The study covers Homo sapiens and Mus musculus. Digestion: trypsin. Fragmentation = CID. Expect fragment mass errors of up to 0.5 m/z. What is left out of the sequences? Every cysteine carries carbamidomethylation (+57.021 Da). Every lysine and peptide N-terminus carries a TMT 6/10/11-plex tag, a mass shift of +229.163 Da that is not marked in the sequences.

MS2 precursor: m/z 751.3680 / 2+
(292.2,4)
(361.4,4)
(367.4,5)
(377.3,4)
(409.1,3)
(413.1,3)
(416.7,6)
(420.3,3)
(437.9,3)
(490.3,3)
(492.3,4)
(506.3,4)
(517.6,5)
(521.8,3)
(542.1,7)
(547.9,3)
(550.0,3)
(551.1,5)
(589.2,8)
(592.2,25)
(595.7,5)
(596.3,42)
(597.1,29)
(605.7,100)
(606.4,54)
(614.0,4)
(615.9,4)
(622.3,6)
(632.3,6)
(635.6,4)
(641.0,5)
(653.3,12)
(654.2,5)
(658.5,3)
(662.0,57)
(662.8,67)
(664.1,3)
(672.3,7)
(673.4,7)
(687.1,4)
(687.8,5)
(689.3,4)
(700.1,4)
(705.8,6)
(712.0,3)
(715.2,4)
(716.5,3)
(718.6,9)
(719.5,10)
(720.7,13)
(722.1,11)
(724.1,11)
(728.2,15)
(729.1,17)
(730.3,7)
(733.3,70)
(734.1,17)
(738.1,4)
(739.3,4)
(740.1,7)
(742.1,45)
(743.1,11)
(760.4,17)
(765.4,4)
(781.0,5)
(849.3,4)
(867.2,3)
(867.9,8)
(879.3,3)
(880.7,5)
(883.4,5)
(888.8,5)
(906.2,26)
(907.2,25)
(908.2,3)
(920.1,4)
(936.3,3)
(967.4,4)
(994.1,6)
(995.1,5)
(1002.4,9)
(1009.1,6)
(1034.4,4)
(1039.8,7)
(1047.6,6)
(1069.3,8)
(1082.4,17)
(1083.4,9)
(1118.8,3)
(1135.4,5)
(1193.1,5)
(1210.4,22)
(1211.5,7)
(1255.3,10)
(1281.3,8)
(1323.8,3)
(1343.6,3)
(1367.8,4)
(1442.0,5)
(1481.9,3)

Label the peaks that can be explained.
{"b3": 596.3, "b10^2": 605.7, "b11^2": 662.8, "y7": 722.1, "precursor-H2O^2": 742.1, "b6-H2O": 849.3, "b6": 867.2, "y9": 906.2, "b7-H2O": 936.3, "y10": 1034.4, "b9": 1082.4, "b9 13C": 1083.4, "y11": 1135.4, "b10": 1210.4, "b10 13C": 1211.5}

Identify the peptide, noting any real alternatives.
HTQPSSSGAQLC, 99%

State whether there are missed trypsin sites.
Missed cleavages: none.

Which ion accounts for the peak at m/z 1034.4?
m/z 1034.4: y10, the last 10 residues (QPSSSGAQLC), charge 1+.

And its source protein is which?
Fatty acid synthase (Fasn, P19096, Mus musculus), residues 1546 to 1557.

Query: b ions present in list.
b3, b6, b9, b10 and b11.